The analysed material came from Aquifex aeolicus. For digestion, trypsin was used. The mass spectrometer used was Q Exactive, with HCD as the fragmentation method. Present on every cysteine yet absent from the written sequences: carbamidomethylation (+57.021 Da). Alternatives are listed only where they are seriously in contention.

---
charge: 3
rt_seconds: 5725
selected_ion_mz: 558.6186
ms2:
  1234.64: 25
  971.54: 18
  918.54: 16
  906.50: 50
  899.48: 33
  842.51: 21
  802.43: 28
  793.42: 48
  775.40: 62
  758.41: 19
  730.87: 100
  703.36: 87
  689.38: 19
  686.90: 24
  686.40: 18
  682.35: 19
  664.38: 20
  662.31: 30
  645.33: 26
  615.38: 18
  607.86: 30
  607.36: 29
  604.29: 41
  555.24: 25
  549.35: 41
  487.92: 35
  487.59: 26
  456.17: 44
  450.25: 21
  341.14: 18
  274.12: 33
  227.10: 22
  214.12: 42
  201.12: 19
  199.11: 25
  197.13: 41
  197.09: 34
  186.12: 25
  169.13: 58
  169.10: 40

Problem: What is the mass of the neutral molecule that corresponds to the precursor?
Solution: It comes to 1672.834 Da, via (m/z − 1.00728) × 3.

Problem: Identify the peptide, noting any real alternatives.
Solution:
1. VNPENDVIEDVRFK, probability 0.99

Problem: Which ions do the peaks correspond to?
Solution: 549.35 y(4), 664.38 y(5), 793.42 y(6), 906.50 y(7), 1234.64 y(10), 682.35 y(11)^2, 730.87 y(12)^2, 487.59 y(12)^3, 214.12 b(2), 197.09 b(2)-NH3, 186.12 a(2), 341.14 internal-NPE, 456.17 internal-PEND, 555.24 internal-PENDV, 487.92 y(12)^3 M+1